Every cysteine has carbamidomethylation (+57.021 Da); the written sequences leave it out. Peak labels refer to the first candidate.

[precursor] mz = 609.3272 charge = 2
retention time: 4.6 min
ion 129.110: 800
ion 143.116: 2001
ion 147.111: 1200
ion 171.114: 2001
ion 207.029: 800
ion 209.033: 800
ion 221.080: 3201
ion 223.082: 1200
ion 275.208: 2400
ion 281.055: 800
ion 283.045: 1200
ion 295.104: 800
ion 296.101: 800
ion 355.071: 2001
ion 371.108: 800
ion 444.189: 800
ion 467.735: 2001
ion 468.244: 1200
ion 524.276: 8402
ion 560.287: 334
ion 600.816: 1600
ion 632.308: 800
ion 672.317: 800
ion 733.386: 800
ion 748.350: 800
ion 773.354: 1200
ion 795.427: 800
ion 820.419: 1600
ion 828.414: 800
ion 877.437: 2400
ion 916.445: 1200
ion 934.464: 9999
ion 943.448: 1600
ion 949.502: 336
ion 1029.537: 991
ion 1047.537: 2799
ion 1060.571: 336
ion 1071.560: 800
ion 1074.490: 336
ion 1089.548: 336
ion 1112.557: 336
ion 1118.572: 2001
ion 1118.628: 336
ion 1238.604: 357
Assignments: 143.116 -> a2; 147.111 -> y1; 171.114 -> b2; 275.208 -> y2; 467.735 -> y9++; 524.276 -> y10++; 600.816 -> p-NH3++; 733.386 -> y6; 820.419 -> y7; 828.414 -> b9; 877.437 -> y8; 916.445 -> y9-H2O; 934.464 -> y9; 943.448 -> b10; 1029.537 -> y10-H2O; 1047.537 -> y10; 1071.560 -> b11; 1118.572 -> y11
Peptide candidates:
* VAIGGSQNTDKK (prob. 99%)
Chemical formula: C50H88N16O19; Calculated monoisotopic mass: 1216.6412 Da; Share of listed intensity explained: 67%; Bonds covered: 9 of 11; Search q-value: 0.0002

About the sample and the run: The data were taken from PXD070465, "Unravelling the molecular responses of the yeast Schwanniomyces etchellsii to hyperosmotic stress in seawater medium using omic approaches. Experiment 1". Conditions of this sample: organism: Schwanniomyces etchellsii; strain: CECT 11406; material: yeast cells. Digestion enzyme: trypsin. Spectra were acquired on TripleTOF 6600+.